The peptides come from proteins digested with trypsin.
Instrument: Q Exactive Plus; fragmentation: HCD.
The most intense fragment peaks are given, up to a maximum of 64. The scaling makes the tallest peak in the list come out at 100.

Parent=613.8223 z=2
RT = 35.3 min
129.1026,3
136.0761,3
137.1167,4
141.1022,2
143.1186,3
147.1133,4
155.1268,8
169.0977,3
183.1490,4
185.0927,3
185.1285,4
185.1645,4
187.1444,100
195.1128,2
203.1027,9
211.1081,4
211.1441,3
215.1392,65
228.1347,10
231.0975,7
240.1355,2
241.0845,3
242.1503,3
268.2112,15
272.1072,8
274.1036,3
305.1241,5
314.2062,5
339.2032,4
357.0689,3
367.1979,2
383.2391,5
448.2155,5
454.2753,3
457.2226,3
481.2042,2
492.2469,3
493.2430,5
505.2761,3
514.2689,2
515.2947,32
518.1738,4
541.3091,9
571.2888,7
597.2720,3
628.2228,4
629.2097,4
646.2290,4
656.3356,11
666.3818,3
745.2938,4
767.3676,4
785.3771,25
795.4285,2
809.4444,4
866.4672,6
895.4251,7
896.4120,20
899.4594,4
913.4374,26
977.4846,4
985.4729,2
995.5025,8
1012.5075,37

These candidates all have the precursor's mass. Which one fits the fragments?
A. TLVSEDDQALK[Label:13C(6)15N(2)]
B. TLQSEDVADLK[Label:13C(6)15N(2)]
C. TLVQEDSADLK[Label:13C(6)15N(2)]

The answer is C.

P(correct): 99%
Fragment ions:
155.1268,y1
268.2112,y2
383.2391,y3
454.2753,y4
541.3091,y5
656.3356,y6
785.3771,y7
913.4374,y8
457.2226,y8(2+)
1012.5075,y9
215.1392,b2
314.2062,b3
137.1167,y1-18
767.3676,y7-18
895.4251,y8-18
896.4120,y8-17
448.2155,y8-18(2+)
187.1444,a2
228.1347,internal VQ
274.1036,internal DSA